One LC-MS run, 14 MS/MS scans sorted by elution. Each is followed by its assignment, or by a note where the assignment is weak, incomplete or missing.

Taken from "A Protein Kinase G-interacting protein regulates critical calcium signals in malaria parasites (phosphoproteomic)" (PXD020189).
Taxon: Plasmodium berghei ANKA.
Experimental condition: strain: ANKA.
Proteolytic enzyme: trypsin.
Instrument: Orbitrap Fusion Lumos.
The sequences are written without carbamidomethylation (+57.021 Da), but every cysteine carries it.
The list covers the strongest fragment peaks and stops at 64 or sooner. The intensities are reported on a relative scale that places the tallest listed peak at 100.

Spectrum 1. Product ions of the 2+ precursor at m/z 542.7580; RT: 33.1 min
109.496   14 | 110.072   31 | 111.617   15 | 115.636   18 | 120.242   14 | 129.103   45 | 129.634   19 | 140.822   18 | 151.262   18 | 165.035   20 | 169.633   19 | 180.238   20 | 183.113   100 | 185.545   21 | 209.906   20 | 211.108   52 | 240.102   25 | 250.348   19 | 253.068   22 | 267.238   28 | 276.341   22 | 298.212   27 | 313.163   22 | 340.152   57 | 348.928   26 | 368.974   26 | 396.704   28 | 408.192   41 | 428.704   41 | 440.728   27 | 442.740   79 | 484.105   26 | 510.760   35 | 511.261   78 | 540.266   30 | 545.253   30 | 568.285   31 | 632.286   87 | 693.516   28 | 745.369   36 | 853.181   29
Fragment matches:
y3+ 408.192
y4+ 545.253
y5+ 632.286
y6+ 745.369
b2+ 211.108
b3+ 340.152
b5+ 540.266
y1-H2O+ 129.103
y5-CH4SO+ 568.285
y7-H2O++ 428.704
a2+ 183.113
precursor-CH4SO++ 510.760
immonium H 110.072
ID: [-17.0265]-QVELSHM[+15.9949]NK
Est. probability: 99%
Share of listed intensity explained: 46%; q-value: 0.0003; Species: Plasmodium berghei

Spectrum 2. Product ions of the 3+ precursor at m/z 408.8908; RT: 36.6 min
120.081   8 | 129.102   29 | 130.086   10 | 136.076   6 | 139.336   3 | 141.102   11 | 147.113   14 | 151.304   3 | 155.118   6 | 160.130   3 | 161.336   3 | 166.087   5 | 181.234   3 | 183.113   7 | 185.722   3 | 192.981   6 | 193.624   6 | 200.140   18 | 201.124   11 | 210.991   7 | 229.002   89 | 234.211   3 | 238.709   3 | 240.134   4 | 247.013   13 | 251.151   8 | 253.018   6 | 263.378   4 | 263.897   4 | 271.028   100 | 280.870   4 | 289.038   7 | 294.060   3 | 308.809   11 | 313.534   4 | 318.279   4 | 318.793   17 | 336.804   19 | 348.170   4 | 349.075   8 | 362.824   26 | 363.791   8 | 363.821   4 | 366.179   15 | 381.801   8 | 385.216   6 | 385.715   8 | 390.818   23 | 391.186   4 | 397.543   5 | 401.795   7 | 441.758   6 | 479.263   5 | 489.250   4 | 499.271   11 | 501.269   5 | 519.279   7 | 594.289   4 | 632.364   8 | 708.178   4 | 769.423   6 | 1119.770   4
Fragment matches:
y1+ 147.113
y4+ 519.279
y5+ 632.364
y6+ 769.423
y6++ 385.216
y7++ 441.758
y8++ 499.271
y1-H2O+ 129.102
y1-NH3+ 130.086
y3-H2O++ 193.624
y4-H2O+ 501.269
a2+ 200.140
ID: NIDIHIDEKK
Est. probability: 90%
Share of listed intensity explained: 19%; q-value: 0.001; Species: Plasmodium berghei

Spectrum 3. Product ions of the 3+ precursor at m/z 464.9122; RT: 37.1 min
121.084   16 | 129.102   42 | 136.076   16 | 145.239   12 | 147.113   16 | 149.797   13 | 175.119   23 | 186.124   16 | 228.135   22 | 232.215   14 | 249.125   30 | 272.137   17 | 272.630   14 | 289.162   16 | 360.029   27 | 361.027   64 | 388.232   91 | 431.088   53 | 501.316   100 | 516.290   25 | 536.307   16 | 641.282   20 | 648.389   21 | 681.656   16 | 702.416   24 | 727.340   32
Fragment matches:
y1+ 175.119
y2+ 289.162
y3+ 388.232
y4+ 501.316
y5+ 648.389
y2-NH3+ 272.137
b7-H2O+ 727.340
ID: KVNDSNSFIVNR
Est. probability: 90%
Share of listed intensity explained: 40%; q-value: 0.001; Species: Plasmodium berghei

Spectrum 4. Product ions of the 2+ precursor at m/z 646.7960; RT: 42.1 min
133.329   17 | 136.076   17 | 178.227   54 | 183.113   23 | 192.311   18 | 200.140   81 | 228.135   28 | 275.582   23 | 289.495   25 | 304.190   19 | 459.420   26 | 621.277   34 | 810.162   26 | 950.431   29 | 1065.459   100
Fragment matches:
y5+ 621.277
y8+ 950.431
y9+ 1065.459
b2+ 228.135
a2+ 200.140
ID: NLDDTLTDEEK
Est. probability: 90%
Share of listed intensity explained: 52%; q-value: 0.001; Species: Plasmodium berghei

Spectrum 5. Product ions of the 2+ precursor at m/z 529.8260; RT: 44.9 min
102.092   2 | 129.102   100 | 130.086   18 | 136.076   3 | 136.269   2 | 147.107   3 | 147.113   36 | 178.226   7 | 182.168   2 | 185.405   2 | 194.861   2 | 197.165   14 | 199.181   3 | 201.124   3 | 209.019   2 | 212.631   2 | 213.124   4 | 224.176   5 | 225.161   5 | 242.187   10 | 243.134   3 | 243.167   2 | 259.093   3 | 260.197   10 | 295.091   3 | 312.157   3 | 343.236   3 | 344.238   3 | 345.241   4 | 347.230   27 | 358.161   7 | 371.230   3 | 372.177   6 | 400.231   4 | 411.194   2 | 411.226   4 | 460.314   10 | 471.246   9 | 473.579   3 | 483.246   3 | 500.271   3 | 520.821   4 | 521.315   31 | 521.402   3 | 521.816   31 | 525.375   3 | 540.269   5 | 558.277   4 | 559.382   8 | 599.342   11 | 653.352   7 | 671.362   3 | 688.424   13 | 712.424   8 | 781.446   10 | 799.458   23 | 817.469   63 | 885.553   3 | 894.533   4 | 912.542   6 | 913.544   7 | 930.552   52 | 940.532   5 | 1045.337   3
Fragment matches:
y1+ 147.113
y2+ 260.197
y3+ 347.230
y4+ 460.314
y5+ 559.382
y6+ 688.424
y7+ 817.469
y8+ 930.552
b2+ 242.187
b3+ 371.230
b4+ 500.271
b5+ 599.342
b6+ 712.424
b7+ 799.458
b7++ 400.231
b8+ 912.542
y1-H2O+ 129.102
y1-NH3+ 130.086
b2-H2O+ 224.176
b2-NH3+ 225.161
b4-NH3+ 483.246
b7-H2O+ 781.446
b8-H2O+ 894.533
a3+ 343.236
precursor-H2O++ 520.821
precursor-NH3++ 521.315
internal IS 201.124
internal LE 243.134
internal EE 259.093
internal EEV 358.161
internal LEE 372.177
internal LEEV 471.246
precursor-NH3++ M+1 521.816
ID: KLEEVISIK
Est. probability: 99%
Share of listed intensity explained: 82%; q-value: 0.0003; Species: Plasmodium berghei

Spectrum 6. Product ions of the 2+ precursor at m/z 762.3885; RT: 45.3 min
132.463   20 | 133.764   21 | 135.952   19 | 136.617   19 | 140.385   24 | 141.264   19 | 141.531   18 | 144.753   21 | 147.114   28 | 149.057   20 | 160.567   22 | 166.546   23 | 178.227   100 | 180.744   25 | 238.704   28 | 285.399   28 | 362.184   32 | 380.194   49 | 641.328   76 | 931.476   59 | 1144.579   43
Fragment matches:
y1+ 147.114
y8+ 931.476
y10+ 1144.579
y11++ 641.328
b3+ 380.194
b3-H2O+ 362.184
ID: EIHNVIEEVNAEK
Est. probability: 90%
Share of listed intensity explained: 41%; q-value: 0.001; Species: Plasmodium berghei

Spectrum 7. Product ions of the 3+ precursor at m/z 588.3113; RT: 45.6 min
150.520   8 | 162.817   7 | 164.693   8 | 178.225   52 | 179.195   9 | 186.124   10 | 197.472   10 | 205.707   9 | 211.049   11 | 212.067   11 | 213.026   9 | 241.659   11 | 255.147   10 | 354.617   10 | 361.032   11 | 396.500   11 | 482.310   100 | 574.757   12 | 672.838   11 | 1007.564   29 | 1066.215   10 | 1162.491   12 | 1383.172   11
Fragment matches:
y4+ 482.310
y4++ 241.659
y9+ 1007.564
y2-NH3+ 255.147
b2-NH3+ 212.067
internal GK 186.124
ID: NNNDGKLPTNNVPLPR
Est. probability: 60%

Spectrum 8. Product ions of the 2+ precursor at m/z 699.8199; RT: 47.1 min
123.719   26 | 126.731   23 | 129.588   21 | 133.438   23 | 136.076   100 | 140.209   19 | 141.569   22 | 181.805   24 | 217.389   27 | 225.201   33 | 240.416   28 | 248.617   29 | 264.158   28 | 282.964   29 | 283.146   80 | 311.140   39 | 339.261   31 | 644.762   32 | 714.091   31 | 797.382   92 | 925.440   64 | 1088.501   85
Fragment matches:
y7+ 797.382
y8+ 925.440
y9+ 1088.501
b2+ 311.140
a2+ 283.146
immonium Y 136.076
ID: YFYQSGYSVER
Est. probability: 90%
Share of listed intensity explained: 52%; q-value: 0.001; Species: Plasmodium berghei

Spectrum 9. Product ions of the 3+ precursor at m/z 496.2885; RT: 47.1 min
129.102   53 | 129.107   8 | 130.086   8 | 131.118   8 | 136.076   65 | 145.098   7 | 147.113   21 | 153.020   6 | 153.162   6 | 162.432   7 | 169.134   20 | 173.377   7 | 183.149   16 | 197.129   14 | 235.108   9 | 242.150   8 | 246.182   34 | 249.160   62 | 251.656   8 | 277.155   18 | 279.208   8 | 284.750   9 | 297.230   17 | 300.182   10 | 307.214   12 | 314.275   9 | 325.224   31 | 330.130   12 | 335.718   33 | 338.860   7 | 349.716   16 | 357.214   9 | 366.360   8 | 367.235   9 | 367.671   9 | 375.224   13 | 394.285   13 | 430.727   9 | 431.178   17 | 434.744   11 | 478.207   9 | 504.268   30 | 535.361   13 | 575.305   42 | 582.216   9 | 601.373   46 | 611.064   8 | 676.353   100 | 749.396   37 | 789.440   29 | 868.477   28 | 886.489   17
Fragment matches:
y1+ 147.113
y2+ 246.182
y3+ 375.224
y4+ 504.268
y5+ 575.305
y6+ 676.353
y7+ 789.440
y8+ 886.489
b2+ 277.155
b4++ 251.656
b5+ 601.373
b6++ 349.716
y1-H2O+ 129.102
y1-NH3+ 130.086
y3-H2O+ 357.214
y8-H2O+ 868.477
y8-H2O++ 434.744
a2+ 249.160
internal PV-CO 169.134
internal PV 197.129
internal KPV 325.224
internal AEE 330.130
internal TAEE 431.178
immonium Y 136.076
ID: YIKPVPLTAEEVK
Est. probability: 99%
Share of listed intensity explained: 69%; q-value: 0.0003; Species: Plasmodium berghei

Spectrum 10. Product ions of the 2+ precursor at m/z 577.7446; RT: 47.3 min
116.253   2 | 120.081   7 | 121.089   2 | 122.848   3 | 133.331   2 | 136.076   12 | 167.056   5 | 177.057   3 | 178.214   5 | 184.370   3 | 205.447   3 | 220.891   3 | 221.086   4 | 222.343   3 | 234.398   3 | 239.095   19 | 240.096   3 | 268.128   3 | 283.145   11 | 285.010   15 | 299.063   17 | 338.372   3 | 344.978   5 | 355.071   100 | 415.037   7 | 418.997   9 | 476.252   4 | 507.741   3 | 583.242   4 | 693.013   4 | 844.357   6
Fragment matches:
y5+ 583.242
y7+ 844.357
y4-NH3++ 240.096
a2+ 283.145
immonium F 120.081
immonium Y 136.076
ID: YFNFSDM[+15.9949]SK
Est. probability: 90%
Share of listed intensity explained: 16%; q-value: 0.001; Species: Plasmodium berghei

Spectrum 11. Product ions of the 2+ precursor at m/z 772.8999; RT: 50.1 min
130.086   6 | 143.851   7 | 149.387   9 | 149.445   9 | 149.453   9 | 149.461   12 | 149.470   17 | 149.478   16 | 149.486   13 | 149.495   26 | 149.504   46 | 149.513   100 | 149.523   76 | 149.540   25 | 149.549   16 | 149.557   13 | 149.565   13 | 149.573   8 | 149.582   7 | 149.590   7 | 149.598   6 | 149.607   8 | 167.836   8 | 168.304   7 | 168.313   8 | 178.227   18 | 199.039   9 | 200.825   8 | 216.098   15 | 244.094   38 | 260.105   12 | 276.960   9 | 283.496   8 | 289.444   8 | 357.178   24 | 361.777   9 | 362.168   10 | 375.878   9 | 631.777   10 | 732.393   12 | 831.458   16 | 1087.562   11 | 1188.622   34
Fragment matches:
y6+ 732.393
y7+ 831.458
y10+ 1188.622
b2+ 244.094
b3+ 357.178
y1-NH3+ 130.086
a2+ 216.098
ID: NEITQQVTNQLEK
Est. probability: 90%
Share of listed intensity explained: 20%; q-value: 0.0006; Species: Plasmodium berghei

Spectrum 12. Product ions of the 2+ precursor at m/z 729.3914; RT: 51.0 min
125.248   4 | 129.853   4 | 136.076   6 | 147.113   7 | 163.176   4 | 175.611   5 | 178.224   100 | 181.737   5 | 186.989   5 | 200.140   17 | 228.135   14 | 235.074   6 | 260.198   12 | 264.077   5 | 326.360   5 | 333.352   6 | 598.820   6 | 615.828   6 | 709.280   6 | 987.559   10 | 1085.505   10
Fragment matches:
y1+ 147.113
y2+ 260.198
y8+ 987.559
y10++ 615.828
b2+ 228.135
b9+ 1085.505
a2+ 200.140
immonium Y 136.076
ID: NLDQSHLNYLIK
Est. probability: 90%
Share of listed intensity explained: 34%; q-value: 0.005; Species: Plasmodium berghei

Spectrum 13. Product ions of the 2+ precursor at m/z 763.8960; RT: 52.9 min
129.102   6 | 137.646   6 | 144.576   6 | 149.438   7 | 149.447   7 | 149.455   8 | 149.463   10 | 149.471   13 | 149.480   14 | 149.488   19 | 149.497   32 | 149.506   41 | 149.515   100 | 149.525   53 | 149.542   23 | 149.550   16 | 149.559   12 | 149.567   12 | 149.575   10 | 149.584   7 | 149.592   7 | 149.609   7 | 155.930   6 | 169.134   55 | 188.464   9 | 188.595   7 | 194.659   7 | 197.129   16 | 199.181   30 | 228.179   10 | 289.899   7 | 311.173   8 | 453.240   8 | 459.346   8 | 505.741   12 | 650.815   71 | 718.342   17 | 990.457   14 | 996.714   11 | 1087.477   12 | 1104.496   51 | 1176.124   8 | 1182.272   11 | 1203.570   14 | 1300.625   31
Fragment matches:
y6+ 718.342
y9+ 990.457
y10+ 1104.496
y11+ 1203.570
y12+ 1300.625
y12++ 650.815
y1-H2O+ 129.102
y10-NH3+ 1087.477
a2+ 199.181
internal PVN 311.173
ID: LIPVNNSAYSFSSK
Est. probability: 90%
Share of listed intensity explained: 30%; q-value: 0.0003; Species: Plasmodium berghei

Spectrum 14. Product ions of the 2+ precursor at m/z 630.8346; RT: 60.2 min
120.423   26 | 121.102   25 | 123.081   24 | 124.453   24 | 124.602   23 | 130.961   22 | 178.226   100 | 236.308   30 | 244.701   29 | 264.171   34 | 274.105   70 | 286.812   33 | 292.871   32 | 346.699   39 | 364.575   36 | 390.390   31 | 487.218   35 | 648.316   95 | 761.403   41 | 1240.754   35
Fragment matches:
y7+ 648.316
y8+ 761.403
b3+ 274.105
ID: SDALLLGIGGCGK
Est. probability: 90%
Share of listed intensity explained: 26%; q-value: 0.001; Species: Plasmodium berghei